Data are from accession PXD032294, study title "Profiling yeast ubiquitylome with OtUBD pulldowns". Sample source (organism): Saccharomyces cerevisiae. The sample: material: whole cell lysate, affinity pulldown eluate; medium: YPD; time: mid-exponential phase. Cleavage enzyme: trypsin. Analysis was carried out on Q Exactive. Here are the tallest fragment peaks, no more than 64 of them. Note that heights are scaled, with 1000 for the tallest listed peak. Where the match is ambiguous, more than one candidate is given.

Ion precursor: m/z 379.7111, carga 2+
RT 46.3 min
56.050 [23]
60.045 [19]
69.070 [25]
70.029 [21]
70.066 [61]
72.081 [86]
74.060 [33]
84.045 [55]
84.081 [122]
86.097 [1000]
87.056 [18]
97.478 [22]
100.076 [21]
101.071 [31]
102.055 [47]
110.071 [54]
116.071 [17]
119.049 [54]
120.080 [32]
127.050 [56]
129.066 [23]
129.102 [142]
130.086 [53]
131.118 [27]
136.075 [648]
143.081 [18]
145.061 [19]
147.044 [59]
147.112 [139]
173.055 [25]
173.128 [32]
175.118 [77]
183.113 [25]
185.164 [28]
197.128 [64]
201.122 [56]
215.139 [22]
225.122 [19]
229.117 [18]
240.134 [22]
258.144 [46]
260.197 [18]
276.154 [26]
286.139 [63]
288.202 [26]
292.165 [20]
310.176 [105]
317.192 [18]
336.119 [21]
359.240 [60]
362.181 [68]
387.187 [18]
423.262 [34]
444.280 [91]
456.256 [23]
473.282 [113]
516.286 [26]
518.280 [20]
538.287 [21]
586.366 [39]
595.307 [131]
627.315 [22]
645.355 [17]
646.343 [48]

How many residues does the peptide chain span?
Residues: 7.

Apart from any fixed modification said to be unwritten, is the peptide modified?
Negative.

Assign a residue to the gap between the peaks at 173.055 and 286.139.
Subtraction gives 113.084, which matches the residue mass of leucine or isoleucine (L/I) (113.084).

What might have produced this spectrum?
GDLNAIR 98%

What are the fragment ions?
ion	m/z
imm. L/I	86.097
imm. N	87.056
a2	145.061
b2	173.055
y1	175.118
a3	258.144
b3	286.139
y2	288.202
y3	359.240
y4-NH3	456.256
y4	473.282
y5	586.366

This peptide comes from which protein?
Isoleucine--tRNA ligase, cytoplasmic (ILS1, P09436), residues 945 to 951.